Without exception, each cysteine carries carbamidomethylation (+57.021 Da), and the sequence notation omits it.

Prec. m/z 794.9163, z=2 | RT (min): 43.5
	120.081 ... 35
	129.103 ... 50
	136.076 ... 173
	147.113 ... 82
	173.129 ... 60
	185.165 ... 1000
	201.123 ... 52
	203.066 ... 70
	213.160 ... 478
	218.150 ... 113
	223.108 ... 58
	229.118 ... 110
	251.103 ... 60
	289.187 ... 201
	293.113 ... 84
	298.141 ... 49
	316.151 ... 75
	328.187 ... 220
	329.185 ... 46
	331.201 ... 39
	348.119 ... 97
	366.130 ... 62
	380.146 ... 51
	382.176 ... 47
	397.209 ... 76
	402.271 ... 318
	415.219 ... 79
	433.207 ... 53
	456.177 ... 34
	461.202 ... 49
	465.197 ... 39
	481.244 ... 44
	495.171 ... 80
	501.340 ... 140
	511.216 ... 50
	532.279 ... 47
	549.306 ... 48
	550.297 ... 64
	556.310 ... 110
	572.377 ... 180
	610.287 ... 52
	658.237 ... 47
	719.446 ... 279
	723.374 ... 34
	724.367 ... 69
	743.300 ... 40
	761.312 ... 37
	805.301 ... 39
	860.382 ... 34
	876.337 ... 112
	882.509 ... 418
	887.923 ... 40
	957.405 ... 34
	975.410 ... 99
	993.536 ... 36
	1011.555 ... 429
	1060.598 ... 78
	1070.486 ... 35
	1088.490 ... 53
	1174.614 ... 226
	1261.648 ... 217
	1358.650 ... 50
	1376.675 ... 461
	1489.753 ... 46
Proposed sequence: VLDSYEYFAVLAAK, 99%
Molecular formula: C76H113N15O22
Theoretical neutral mass: 1587.8185 Da
Mass error: -0.3 ppm
Explained intensity: 83%
Bond coverage: 13 of 13
Source protein: Small ribosomal subunit protein uS10m (MRPS10, P82664)
Taxon: Homo sapiens
Residues whose order the peaks leave open: none
Assignments:
y1: 147.113
y2: 218.150
y3: 289.187
y4: 402.271
y5: 501.340
y6: 572.377
y7: 719.446
y8: 882.509
y9: 1011.555
y10: 1174.614
y11: 1261.648
y12: 1376.675
y13: 1489.753
b2: 213.160
b3: 328.187
b4: 415.219
b9: 1088.490
y1-H2O: 129.103
y2-NH3: 201.123
y9-H2O: 993.536
b4-H2O: 397.209
b9-H2O: 1070.486
a2: 185.165
internal DS: 203.066
internal SY-CO: 223.108
internal LD: 229.118
internal SY: 251.103
internal YE: 293.113
internal LDS-H2O: 298.141
internal LDS: 316.151
internal DSY-H2O: 348.119
internal DSY: 366.130
internal SYE: 380.146
internal YFA: 382.176
internal YEY: 456.177
internal YFAV: 481.244
internal DSYE: 495.171
internal EYFA: 511.216
F immonium: 120.081
Y immonium: 136.076

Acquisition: The biological source of the sample is Homo sapiens. The fragments were produced by HCD.